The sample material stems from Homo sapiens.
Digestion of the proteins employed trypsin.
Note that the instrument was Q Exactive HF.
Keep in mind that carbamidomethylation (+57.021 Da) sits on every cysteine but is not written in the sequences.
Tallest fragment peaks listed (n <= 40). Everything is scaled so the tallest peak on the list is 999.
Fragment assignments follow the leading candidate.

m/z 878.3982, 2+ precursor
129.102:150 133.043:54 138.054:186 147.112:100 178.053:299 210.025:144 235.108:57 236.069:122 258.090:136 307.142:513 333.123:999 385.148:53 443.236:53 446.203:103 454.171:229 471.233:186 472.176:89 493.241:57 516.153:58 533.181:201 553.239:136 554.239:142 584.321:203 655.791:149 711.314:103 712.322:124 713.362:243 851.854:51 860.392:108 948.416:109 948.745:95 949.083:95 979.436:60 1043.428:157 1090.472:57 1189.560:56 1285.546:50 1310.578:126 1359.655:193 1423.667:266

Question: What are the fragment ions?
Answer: y2 +CG at 236.069; y3 +P at 333.123; y4 +L at 446.203; y6 +HE at 712.322; y9 +PM(+15.99)S at 1043.428; y11 +LE at 1285.546; b2 +SF at 235.108; b4 +VH at 471.233; b5 +L at 584.321; b6 +E at 713.362; b11 at 1310.578; b11²⁺ at 655.791; b12 +L at 1423.667; y9-CH4SO at 979.436; internal PC at 258.090; internal PM(+15.99)SHEL at 711.314; imm C(cam) at 133.043

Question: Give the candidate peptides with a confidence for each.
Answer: SFVHLEPM(+15.99)SHELPCG (95%)

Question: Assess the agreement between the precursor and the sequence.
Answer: By calculation the m/z is 878.3951, which means an error of +3.5 ppm.

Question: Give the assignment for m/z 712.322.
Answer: The ion at m/z 712.322 is y6, corresponding to the last 6 residues (HELPCG), charge 1+.

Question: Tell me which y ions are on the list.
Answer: y2, y3, y4, y6, y9 and y11.

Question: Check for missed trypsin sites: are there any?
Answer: None.